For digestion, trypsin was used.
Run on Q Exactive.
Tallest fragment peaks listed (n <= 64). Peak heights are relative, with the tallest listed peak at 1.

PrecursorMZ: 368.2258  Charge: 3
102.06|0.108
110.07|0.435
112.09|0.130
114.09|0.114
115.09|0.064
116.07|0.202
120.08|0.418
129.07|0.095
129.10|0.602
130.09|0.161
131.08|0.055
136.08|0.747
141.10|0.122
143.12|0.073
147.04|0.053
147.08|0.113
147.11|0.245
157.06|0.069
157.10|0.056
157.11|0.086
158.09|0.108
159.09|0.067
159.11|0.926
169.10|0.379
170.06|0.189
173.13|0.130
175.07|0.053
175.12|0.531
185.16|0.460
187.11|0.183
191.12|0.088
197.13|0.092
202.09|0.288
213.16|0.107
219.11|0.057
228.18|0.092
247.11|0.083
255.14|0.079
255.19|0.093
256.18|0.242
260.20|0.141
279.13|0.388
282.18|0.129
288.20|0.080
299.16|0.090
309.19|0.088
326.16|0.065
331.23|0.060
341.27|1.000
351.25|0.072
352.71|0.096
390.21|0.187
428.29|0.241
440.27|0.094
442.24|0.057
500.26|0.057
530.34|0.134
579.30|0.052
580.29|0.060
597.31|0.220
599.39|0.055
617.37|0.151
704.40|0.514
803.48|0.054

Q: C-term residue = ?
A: Arginine, i.e. R.

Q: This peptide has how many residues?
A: Residue count: 11.

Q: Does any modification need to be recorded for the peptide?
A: None to report.

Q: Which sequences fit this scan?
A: SVLVSSGGLKR 99%

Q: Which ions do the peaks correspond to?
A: 112.09 = Imm-R-NH3, 157.11 = y(1)-H2O, 158.09 = y(1)-NH3, 159.11 = a(2), 169.10 = b(2)-H2O, 175.12 = y(1), 187.11 = b(2), 282.18 = b(3)-H2O, 309.19 = y(6)++, 352.71 = y(7)++, 530.34 = y(5), 617.37 = y(6), 704.40 = y(7)

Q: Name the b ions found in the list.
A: b2.

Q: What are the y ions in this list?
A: y1, y5, y6 and y7.